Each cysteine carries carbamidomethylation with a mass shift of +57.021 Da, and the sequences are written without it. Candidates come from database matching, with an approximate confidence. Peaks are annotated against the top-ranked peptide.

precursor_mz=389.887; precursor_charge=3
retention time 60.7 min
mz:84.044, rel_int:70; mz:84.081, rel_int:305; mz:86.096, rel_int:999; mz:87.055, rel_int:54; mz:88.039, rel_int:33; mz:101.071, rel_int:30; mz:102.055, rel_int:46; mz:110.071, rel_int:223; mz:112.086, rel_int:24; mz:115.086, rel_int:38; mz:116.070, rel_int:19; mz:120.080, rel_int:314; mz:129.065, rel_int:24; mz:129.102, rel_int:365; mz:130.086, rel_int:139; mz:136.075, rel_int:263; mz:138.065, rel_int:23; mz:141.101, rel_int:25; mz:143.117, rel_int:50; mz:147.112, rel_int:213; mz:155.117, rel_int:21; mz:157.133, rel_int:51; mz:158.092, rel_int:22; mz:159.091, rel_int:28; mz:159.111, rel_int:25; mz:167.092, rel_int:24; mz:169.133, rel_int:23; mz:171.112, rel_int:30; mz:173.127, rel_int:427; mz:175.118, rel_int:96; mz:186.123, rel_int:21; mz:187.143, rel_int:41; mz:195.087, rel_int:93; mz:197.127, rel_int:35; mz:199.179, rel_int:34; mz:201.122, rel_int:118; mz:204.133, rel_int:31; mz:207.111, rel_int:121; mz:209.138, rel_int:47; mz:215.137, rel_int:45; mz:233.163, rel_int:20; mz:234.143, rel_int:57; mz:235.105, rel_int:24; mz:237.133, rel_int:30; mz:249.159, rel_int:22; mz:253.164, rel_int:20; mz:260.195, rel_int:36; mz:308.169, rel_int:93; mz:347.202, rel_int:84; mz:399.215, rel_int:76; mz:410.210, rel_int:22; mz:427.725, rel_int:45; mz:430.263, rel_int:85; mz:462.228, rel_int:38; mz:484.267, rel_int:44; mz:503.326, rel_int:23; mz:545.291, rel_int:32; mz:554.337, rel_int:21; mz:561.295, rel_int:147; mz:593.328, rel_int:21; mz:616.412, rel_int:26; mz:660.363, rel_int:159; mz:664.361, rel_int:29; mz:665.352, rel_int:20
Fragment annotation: 175.118 is y1 +R, 347.202 is y3 +TA, 462.228 is y4 +D, 561.295 is y5 +V, 660.363 is y6 +V, 399.215 is y7(2+) +H, 427.725 is y8(2+) +G, 484.267 is y9(2+) +L, 201.122 is b2 +SL, 158.092 is y1-17, 173.127 is a2, 143.117 is int(LG-28), 167.092 is int(GH-28), 171.112 is int(LG), 195.087 is int(GH), 209.138 is int(HV-28), 237.133 is int(HV), 308.169 is int(LGH), 86.096 is imm L/I, 88.039 is imm D, 110.071 is imm H, 112.086 is imm R-17
Peptide call: SLLGHVVDTAR
Estimated confidence: 0.99
Could also be: nothing close
Modified residues: none; Elemental formula: C50H86N16O16; Monoisotopic mass: 1166.6408 Da; Explained intensity: 50%; Cleavages seen: 8 of 10; Precursor neutral mass: 1166.639 Da; Residues whose order the peaks leave open: S1-L2, T9-A10

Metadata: Digested with trypsin. Measured on Q Exactive Plus (HCD).